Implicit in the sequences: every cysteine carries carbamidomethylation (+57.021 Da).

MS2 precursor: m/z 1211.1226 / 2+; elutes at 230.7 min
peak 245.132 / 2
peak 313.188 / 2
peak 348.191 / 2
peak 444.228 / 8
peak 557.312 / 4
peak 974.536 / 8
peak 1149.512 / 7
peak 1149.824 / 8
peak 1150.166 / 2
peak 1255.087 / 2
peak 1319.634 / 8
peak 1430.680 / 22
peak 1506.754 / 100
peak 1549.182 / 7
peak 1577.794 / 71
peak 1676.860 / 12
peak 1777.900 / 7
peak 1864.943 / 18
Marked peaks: 245.132 b2, 313.188 int(IAQ), 444.228 b4, 557.312 b5, 974.536 y8, 1430.680 b14-17, 1506.754 y13, 1577.794 y14, 1676.860 y15, 1777.900 y16, 1864.943 y17
Possible sequences:
1. MIAQLSTVAPSANYPEFLEALR	90%
Calculated mass: 2420.2410 Da
Matched intensity: 88%
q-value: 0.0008
Protein match: D-2-hydroxyglutarate dehydrogenase (ydiJ, Q88EH0)
Protein positions: 1-22
Species: Pseudomonas putida
Observed mass: 2420.231 Da
Order taken from the database: M1-I2, A3-Q4, P10-Y14, P15-R22

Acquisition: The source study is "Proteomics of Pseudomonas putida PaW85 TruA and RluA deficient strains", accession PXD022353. Species sampled: Pseudomonas putida KT2440. Conditions of this sample: strain: PaW85 (KT2440 isogenic); material: whole cells; genotype: rluA deletion; medium: M9 glucose + casamino acids; time: mid-log phase. Proteolytic enzyme: trypsin. The measurements were made on LTQ Orbitrap XL.